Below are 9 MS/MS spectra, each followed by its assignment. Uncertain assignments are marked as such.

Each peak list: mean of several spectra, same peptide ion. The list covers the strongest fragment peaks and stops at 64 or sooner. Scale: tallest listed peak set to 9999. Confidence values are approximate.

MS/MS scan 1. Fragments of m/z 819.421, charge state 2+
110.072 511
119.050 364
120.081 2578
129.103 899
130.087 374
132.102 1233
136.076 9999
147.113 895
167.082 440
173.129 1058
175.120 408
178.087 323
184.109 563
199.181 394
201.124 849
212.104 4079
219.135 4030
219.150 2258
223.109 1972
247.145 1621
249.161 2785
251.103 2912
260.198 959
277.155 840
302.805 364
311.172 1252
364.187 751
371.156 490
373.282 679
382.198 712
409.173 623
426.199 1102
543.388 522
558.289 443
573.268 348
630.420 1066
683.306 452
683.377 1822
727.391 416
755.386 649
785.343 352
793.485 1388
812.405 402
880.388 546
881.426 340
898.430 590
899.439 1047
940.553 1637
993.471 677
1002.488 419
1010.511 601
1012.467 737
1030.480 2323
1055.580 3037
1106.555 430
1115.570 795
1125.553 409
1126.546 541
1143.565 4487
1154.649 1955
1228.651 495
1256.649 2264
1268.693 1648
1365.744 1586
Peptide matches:
* FVLSNGHGSMLIYSL [almost certain, 99%]
Intensity explained: 58%; Bond coverage: 9 of 14; Protein's organism: Escherichia coli
Assigned peaks: 110.072 is imm. H; 120.081 is imm. F; 132.102 is y_1; 136.076 is imm. Y; 201.124 is y_2-H2O; 219.135 is y_2; 219.150 is a_2; 223.109 is int(YS-CO); 247.145 is b_2; 249.161 is int(IY-CO); 251.103 is int(YS); 277.155 is int(IY); 364.187 is y_3-H2O; 382.198 is y_3; 727.391 is a_7; 755.386 is b_7; 812.405 is b_8; 881.426 is b_9-H2O; 899.439 is b_9; 1002.488 is a_10; 1012.467 is b_10-H2O; 1030.480 is b_10; 1115.570 is a_11; 1125.553 is b_11-H2O; 1126.546 is b_11-NH3; 1143.565 is b_11; 1228.651 is a_12; 1256.649 is b_12

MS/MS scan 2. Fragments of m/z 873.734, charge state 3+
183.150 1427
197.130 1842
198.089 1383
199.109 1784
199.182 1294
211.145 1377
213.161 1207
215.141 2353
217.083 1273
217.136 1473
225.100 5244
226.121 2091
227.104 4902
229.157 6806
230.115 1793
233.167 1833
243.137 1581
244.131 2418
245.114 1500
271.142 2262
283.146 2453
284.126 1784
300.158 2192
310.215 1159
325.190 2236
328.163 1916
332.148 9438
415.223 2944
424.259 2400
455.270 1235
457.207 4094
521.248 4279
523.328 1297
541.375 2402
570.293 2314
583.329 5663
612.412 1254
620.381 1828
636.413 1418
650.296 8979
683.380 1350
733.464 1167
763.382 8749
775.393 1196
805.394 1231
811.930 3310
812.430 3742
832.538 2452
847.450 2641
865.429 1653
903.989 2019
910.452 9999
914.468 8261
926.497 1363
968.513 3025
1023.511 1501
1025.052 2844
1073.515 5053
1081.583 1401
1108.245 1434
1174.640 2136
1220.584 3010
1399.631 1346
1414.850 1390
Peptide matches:
* GAGTFEFLFENGEFYFIEMNTR [highly likely, 90%]
Intensity explained: 25%; Bond coverage: 6 of 21; Protein's organism: Escherichia coli
Assigned peaks: 230.115 is int(AGT); 521.248 is y_4; 650.296 is y_5; 763.382 is y_6; 805.394 is b_8-H2O; 910.452 is y_7; 1073.515 is y_8; 1220.584 is y_9; 1399.631 is b_13

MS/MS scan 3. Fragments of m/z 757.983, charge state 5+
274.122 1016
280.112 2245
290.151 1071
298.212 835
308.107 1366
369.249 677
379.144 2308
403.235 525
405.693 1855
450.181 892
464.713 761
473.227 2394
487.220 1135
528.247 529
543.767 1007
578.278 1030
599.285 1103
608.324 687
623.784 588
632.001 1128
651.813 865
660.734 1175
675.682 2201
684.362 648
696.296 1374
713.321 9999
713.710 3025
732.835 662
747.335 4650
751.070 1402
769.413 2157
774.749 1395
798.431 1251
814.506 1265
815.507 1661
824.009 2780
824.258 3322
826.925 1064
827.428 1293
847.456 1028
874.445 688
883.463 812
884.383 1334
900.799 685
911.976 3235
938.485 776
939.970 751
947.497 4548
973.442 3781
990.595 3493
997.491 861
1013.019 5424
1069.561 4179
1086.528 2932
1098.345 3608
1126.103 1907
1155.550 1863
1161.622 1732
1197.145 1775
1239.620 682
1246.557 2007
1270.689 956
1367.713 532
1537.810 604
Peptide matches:
* FPDPAANPYLC[+57.0215]FAALLMAGLDGIKNKIHPGEAMDK [almost certain, 99%]
Intensity explained: 69%; Bond coverage: 20 of 34; Protein's organism: Escherichia coli
Assigned peaks: 274.122 is int(LC[+57.0215]); 280.112 is int(C[+57.0215]F-CO); 290.151 is int(FAA); 298.212 is int(ALL); 308.107 is int(C[+57.0215]F); 369.249 is int(AALL); 379.144 is int(C[+57.0215]FA); 403.235 is int(FAAL); 450.181 is int(C[+57.0215]FAA); 528.247 is b_5; 599.285 is b_6; 608.324 is y_17³⁺; 632.001 is y_18³⁺; 675.682 is y_19³⁺; 684.362 is y_12²⁺; 696.296 is b_7-NH3; 713.321 is b_7; 747.335 is y_7; 751.070 is y_21³⁺; 769.413 is y_14²⁺; 774.749 is y_22³⁺; 798.431 is y_23³⁺; 826.925 is y_15²⁺; 827.428 is y_15²⁺ iso1; 847.456 is y_24³⁺; 883.463 is y_16²⁺; 900.799 is y_25³⁺; 911.976 is y_17²⁺; 938.485 is y_26³⁺; 947.497 is y_18²⁺; 973.442 is b_9; 997.491 is y_9; 1013.019 is y_19²⁺; 1069.561 is y_20²⁺; 1086.528 is b_10; 1126.103 is y_21²⁺; 1161.622 is y_22²⁺; 1197.145 is y_23²⁺; 1239.620 is y_11; 1246.557 is b_11; 1270.689 is y_24²⁺; 1367.713 is y_12; 1537.810 is y_14

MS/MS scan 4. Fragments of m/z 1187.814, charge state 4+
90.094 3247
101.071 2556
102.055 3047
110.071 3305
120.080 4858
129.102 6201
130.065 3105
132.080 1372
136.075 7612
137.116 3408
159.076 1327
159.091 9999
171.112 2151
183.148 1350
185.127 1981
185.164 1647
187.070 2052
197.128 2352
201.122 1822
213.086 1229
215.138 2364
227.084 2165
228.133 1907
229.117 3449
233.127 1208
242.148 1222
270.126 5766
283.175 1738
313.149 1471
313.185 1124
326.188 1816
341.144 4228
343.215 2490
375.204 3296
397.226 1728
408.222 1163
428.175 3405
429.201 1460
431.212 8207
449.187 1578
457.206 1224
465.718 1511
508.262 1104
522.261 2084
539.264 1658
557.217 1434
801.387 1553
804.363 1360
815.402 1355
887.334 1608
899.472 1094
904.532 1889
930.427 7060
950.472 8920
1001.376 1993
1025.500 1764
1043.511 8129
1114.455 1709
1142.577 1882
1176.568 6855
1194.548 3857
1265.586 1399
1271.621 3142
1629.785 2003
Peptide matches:
* GEWGKGSVELVEIPTNDETNDN[+0.9840]IVAYWTPDQLPEPGKEMNFK [less likely, 30%]
* GEWGKGSVELVEIPTN[+0.9840]DETNDNIVAYWTPDQLPEPGKEMNFK [less likely, 30%]
* GEWGKGSVELVEIPTNDETN[+0.9840]DNIVAYWTPDQLPEPGKEMNFK [less likely, 30%]
These differ only in where the modification sits.
Protein's organism: Escherichia coli
Assigned peaks for the first candidate: 101.071 is imm. Q; 102.055 is imm. E; 120.080 is imm. F; 129.102 is y_1-H2O; 136.075 is imm. Y; 159.076 is a_2; 159.091 is imm. W; 171.112 is int(VA); 187.070 is b_2; 201.122 is int(VE-CO); 213.086 is int(PD); 229.117 is int(VE); 242.148 is int(QL); 283.175 is int(PGK); 313.149 is int(PTN); 341.144 is int(PDQ); 408.222 is y_3; 428.175 is int(PTND); 457.206 is b_9-NH3²⁺; 465.718 is b_9²⁺; 522.261 is b_10²⁺; 539.264 is y_4; 557.217 is int(PTNDE); 801.387 is b_8; 815.402 is y_14²⁺; 930.427 is b_9; 950.472 is y_8; 1025.500 is b_10-H2O; 1043.511 is b_10; 1142.577 is b_11; 1176.568 is y_10; 1271.621 is b_12; 1629.785 is y_14

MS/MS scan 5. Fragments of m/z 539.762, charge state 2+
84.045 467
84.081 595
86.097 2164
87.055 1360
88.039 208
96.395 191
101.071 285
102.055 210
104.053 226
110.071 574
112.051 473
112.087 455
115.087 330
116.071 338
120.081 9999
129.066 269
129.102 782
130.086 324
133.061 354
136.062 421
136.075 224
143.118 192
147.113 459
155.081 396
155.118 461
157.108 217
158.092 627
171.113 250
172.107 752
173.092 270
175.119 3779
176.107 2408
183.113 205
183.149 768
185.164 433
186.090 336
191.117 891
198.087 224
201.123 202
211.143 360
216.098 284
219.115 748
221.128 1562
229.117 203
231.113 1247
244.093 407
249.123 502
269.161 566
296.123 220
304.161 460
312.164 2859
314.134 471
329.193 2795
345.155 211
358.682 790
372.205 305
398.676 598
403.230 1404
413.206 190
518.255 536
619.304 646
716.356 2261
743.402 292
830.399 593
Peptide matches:
* FTNPTDVER [almost certain, 99%]
Intensity explained: 55%; Bond coverage: 7 of 8; Protein's organism: Escherichia coli
Assigned peaks: 84.045 is imm. E-H2O; 87.055 is imm. N; 88.039 is imm. D; 102.055 is imm. E; 112.087 is imm. R-NH3; 120.081 is imm. F; 157.108 is y_1-H2O; 158.092 is y_1-NH3; 175.119 is y_1; 198.087 is int(TN-H2O); 201.123 is int(VE-CO); 216.098 is int(TN); 221.128 is a_2; 229.117 is int(VE); 231.113 is b_2-H2O; 249.123 is b_2; 296.123 is int(PTD-H2O); 304.161 is y_2; 314.134 is int(PTD); 345.155 is b_3-H2O; 358.682 is y_6²⁺; 403.230 is y_3; 413.206 is int(PTDV); 518.255 is y_4; 619.304 is y_5; 716.356 is y_6; 830.399 is y_7

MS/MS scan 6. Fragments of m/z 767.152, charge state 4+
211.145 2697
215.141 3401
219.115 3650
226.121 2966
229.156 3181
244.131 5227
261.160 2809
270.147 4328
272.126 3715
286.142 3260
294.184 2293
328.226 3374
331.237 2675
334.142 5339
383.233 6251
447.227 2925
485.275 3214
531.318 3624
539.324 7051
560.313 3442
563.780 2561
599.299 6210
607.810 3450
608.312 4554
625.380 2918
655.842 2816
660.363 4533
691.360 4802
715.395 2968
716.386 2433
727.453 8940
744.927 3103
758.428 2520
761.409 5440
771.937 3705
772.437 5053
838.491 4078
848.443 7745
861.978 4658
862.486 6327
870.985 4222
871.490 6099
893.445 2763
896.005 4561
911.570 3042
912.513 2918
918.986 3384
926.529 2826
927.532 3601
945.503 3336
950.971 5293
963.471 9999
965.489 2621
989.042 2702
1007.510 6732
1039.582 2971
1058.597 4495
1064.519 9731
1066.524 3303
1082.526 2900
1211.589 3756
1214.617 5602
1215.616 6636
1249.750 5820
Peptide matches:
* FAALLQEGAIKQNIPM[+15.9949]LFTDSTEAEAIK [highly likely, 90%]
Intensity explained: 20%; Bond coverage: 9 of 27; Protein's organism: Escherichia coli
Assigned peaks: 219.115 is b_2; 272.126 is int(AEA); 331.237 is y_3; 531.318 is y_5; 660.363 is y_6; 761.409 is y_7; 848.443 is y_8; 963.471 is y_9; 1064.519 is y_10; 1211.589 is y_11

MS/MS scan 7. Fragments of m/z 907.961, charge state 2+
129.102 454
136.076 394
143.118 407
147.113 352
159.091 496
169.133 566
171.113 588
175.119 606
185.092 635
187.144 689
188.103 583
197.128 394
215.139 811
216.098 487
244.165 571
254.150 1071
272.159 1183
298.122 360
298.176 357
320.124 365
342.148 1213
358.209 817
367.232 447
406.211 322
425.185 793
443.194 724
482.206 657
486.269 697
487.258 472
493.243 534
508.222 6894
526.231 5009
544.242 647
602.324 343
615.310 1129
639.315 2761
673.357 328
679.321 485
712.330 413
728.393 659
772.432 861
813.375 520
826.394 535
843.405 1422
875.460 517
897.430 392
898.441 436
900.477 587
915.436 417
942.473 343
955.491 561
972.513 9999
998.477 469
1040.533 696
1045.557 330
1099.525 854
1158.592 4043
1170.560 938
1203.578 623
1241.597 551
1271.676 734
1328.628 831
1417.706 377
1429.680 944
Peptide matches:
* E[-18.0106]VMTTLWPFLEQNPK [almost certain, 99%]
Intensity explained: 56%; Bond coverage: 12 of 14; Protein's organism: Escherichia coli
Assigned peaks: 129.102 is y_1-H2O; 147.113 is y_1; 159.091 is imm. W; 187.144 is int(TL-CO); 197.128 is int(TL-H2O); 215.139 is int(TL); 244.165 is y_2; 342.148 is b_3; 358.209 is y_3; 425.185 is b_4-H2O; 443.194 is b_4; 486.269 is y_4; 487.258 is int(PFLE); 526.231 is b_5-H2O; 544.242 is b_5; 615.310 is y_5; 639.315 is b_6-H2O; 728.393 is y_6; 843.405 is b_7; 875.460 is y_7; 955.491 is y_8-NH3; 972.513 is y_8; 1158.592 is y_9; 1271.676 is y_10

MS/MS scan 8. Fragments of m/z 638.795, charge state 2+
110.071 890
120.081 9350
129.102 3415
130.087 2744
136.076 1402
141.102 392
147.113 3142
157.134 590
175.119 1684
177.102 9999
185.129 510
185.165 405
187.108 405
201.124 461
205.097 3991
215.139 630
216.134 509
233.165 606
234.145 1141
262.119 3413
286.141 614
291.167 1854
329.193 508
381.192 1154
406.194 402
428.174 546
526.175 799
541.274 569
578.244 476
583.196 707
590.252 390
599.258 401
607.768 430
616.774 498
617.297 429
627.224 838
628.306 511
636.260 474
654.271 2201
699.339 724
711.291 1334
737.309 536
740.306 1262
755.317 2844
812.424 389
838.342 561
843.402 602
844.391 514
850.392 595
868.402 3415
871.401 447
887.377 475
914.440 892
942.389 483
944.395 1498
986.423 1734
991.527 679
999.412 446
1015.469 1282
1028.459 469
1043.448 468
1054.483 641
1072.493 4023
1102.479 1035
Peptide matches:
* GFGFITPEDGSK + a sodium ion in place of a proton (+21.982 Da) (site open) [almost certain, 99%]
Protein's organism: Escherichia coli
Assigned peaks: 120.081 is imm. F; 129.102 is y_1-H2O; 130.087 is y_1-NH3; 147.113 is y_1; 177.102 is a_2; 205.097 is b_2; 215.139 is int(IT); 216.134 is y_2-H2O; 234.145 is y_2; 262.119 is b_3; 291.167 is y_3; 428.174 is y_4; 636.260 is y_6-H2O; 654.271 is y_6; 737.309 is y_7-H2O; 755.317 is y_7; 850.392 is y_8-H2O; 868.402 is y_8; 986.423 is b_9; 1015.469 is y_9; 1043.448 is b_10; 1054.483 is y_10-H2O; 1072.493 is y_10

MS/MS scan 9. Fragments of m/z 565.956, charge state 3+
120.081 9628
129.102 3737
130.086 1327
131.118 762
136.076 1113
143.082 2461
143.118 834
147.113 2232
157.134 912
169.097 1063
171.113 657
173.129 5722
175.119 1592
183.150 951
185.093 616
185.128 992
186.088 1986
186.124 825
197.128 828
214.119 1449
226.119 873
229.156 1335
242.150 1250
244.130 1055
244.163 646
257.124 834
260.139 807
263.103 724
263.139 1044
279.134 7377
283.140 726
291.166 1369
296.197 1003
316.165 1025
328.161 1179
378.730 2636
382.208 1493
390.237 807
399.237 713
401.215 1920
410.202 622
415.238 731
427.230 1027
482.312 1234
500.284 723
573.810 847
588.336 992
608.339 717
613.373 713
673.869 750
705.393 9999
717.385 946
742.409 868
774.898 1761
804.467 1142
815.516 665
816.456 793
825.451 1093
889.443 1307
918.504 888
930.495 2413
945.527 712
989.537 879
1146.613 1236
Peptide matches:
* FN[+0.9840]SSLSEDGQRLTLK [highly likely, 90%]
Intensity explained: 25%; Bond coverage: 6 of 14; Protein's organism: Escherichia coli
Assigned peaks: 120.081 is imm. F; 129.102 is y_1-H2O; 130.086 is y_1-NH3; 147.113 is y_1; 229.156 is y_4-NH3²⁺; 263.103 is b_2; 573.810 is y_10²⁺; 673.869 is y_12²⁺; 717.385 is y_13²⁺; 774.898 is y_14²⁺; 815.516 is y_7; 1146.613 is y_10

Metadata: Organism: Escherichia coli. The technique used to fragment the peptides was HCD.